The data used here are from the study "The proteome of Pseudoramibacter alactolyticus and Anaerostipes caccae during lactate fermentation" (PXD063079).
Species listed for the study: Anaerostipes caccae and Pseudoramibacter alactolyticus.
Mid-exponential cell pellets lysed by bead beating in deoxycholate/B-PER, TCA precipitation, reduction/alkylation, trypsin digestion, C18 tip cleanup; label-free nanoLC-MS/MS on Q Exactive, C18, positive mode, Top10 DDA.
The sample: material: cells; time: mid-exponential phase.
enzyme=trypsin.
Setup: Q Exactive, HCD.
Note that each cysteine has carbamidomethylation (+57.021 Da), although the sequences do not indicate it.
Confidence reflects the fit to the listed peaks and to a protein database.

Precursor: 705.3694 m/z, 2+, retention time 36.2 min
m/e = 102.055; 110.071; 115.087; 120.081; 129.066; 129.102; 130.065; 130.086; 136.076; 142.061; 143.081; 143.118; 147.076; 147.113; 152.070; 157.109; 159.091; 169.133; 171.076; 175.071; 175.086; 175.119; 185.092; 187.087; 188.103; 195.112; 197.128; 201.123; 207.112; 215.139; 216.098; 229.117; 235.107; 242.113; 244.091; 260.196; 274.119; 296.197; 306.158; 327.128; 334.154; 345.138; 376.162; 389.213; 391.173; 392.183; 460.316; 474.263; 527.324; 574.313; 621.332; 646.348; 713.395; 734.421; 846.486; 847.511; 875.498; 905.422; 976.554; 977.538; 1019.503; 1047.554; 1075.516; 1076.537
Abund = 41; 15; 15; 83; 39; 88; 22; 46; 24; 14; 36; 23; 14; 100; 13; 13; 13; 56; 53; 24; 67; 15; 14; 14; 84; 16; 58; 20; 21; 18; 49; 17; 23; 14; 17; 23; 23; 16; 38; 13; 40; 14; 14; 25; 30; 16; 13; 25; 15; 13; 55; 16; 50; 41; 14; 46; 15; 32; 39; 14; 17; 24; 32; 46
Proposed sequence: SSSTAELIFNNVK
Estimated probability: 0.99
Other candidates: n/a
Mods: none; Theoretical neutral mass: 1408.7198 Da; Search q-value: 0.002; Source protein: Rubredoxin (HMP0721_1891, E6MIQ6); Measured neutral mass: 1408.724 Da; Stretches of unproven order: S3-A5, N10-V12
Peak annotations:
147.11: y1+
129.10: y1-H2O+
120.08: Imm-F
621.33: y5+
130.09: y1-NH3+
847.51: y7+
734.42: y6+
102.06: Imm-E
976.55: y8+
474.26: y4+
175.07: b2+
244.09: b3-H2O+
147.08: a2+
345.14: b4-H2O+
376.16: FNN internal